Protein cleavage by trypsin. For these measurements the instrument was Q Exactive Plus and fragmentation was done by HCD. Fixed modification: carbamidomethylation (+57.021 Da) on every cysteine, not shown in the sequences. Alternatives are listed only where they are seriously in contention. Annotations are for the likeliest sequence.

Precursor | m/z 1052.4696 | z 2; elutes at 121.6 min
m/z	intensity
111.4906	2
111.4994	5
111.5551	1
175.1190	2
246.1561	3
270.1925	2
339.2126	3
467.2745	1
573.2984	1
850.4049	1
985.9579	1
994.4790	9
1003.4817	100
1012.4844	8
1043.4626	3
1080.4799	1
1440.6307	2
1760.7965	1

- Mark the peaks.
  175.1190 y1, 246.1561 y2, 573.2984 y5, 850.4049 y7, 1440.6307 y13, 270.1925 b2, 339.2126 b3-98, 467.2745 b4-98, 1760.7965 b16-98, 1003.4817 precursor-98^2, 1043.4626 precursor-18^2

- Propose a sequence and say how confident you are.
  1. RIS[Phospho]QVSSGETEYNPTEAR - 98%